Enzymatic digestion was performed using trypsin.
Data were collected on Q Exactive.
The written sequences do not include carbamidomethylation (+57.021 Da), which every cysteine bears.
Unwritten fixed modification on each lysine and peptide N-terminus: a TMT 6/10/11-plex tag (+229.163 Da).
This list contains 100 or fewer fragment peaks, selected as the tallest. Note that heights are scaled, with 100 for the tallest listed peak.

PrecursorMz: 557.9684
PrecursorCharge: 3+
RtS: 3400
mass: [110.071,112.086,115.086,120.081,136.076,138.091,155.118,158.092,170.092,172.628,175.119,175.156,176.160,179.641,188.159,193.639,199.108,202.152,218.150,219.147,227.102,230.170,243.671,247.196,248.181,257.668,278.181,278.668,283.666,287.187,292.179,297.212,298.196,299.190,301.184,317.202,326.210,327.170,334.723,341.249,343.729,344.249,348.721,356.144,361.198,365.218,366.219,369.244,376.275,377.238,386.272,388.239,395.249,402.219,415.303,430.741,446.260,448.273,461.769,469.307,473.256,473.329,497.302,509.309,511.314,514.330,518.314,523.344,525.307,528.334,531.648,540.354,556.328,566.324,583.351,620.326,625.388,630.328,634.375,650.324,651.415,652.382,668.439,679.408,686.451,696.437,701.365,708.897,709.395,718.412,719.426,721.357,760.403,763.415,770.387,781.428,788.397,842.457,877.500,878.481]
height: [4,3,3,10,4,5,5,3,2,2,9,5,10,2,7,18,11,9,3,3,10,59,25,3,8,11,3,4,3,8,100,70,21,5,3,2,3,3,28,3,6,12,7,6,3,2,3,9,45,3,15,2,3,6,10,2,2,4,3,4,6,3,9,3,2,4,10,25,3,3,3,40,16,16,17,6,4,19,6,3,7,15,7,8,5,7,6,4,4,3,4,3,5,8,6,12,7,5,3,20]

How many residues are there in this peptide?
9 residues long.

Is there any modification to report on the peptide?
Yes. On the peptide: phosphorylation on S3.

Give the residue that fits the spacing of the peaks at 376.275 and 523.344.
The two peaks differ by 147.069; this matches phenylalanine (F), residue mass 147.068.

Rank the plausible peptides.
RQS[Phospho]IPEEFK (0.99)

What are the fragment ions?
112.086: Imm-R-NH3
120.081: Imm-F
193.639: b1^2
230.170: tag ion
257.668: b2^2
292.179: b3-H3PO4^2
348.721: b4-H3PO4^2
356.144: int. PEE
376.275: y1
386.272: b1
430.741: y5-H2O^2
461.769: b6-H3PO4^2
497.302: b2-NH3
514.330: b2
523.344: y2
525.307: prec-H3PO4^3
583.351: b3-H3PO4
634.375: y3-H2O
652.382: y3
696.437: b4-H3PO4
763.415: y4-H2O
781.428: y4
878.481: y5

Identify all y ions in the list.
y1, y2, y3, y4 and y5.

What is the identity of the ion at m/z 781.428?
m/z 781.428 = y4; the last 4 residues (EEFK), charge 1+.

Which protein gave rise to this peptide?
Glutamate receptor-interacting protein 1 (GRIP1, Q9Y3R0), residues 41 to 49.